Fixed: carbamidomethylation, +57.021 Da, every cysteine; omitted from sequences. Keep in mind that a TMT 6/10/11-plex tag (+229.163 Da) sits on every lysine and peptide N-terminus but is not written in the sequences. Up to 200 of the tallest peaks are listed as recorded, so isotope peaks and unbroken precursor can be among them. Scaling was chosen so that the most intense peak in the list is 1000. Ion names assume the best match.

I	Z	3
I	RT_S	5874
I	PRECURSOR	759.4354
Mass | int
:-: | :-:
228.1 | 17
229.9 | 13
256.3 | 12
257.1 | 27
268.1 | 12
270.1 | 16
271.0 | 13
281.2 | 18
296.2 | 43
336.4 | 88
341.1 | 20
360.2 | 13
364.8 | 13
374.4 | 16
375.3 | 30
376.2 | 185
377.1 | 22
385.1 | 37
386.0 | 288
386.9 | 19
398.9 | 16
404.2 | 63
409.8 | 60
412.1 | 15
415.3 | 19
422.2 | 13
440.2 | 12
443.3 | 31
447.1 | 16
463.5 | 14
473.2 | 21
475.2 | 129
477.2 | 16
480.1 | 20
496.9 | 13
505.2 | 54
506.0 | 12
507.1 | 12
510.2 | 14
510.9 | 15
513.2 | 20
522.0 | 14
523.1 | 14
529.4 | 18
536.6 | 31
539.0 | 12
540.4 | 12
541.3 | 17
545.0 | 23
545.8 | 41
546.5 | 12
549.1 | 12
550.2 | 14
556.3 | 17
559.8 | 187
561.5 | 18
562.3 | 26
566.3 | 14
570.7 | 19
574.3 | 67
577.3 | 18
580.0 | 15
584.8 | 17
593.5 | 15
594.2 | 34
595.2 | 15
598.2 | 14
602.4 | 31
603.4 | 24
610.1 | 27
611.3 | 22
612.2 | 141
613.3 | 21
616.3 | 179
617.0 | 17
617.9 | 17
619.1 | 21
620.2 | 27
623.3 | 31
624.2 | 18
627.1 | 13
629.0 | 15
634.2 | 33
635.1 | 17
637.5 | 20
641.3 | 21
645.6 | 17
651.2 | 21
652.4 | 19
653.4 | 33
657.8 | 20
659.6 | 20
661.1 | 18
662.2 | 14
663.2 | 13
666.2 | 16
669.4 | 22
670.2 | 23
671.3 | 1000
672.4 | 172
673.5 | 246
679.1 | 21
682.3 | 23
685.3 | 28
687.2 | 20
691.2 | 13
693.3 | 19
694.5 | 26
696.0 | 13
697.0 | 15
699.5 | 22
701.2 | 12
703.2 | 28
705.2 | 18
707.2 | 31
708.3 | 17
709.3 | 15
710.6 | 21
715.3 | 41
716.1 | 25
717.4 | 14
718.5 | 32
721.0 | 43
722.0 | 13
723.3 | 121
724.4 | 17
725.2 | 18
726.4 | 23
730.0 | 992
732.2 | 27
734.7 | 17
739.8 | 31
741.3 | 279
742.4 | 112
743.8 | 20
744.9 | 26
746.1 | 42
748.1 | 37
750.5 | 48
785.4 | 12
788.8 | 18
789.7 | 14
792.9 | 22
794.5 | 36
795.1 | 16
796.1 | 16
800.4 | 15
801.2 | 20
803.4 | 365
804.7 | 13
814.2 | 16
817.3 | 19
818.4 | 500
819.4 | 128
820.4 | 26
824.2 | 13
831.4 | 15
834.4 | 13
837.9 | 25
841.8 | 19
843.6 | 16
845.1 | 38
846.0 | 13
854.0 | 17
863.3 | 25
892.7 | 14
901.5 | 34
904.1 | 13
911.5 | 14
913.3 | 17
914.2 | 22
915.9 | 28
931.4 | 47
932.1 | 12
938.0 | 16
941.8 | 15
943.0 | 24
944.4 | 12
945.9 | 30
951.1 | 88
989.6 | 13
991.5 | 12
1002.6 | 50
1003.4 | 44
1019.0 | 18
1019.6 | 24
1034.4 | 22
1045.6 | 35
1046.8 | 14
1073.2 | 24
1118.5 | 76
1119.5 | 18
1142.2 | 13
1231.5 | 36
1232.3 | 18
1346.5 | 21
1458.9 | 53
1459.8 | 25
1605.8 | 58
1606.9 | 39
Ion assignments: y1 = 376.2, y2 = 475.2, y3 = 574.3, y4 = 671.3, y4 2+ = 336.4, y5 = 818.4, y7 = 1045.6, b8 = 1118.5, b8 2+ = 559.8, b9 = 1231.5, b9 2+ = 616.3, b10 2+ = 673.5, b11 2+ = 730.0, b12 = 1605.8, b12 2+ = 803.4, b14 2+ = 901.5, b15 2+ = 951.1, y4-H2O = 653.4, y1 M+1 = 377.1, y4 M+1 = 672.4, y5 M+1 = 819.4, b8 M+1 = 1119.5, b9 M+1 = 1232.3, b12 M+1 = 1606.9
Candidates, best first: {"PAFTEEDVLNIFPVVK": 0.99}
Chemical formula: C102[13C]8H172N20[15N]2O29
Calculated monoisotopic mass: 2275.2870 Da
Mass error: -1.1 ppm
Matched intensity: 51%
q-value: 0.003
Observed mass: 2275.284 Da
Order taken from the database: P1-V8

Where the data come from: organism=Homo sapiens. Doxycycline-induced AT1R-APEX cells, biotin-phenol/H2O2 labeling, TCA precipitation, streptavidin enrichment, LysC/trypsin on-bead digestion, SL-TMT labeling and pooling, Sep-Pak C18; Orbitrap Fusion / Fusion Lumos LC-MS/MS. Sample details: material: cells (streptavidin-enriched proximity-labeled proteins); genotype: doxycycline-inducible AT1R-APEX overexpression; extract: biotin-streptavidin enrichment; method: TMT multiplexed labeling, Orbitrap. The proteins were cleaved with trypsin. How were the ions fragmented? By CID. Fragments were measured at unit resolution, so match them within 0.5 m/z.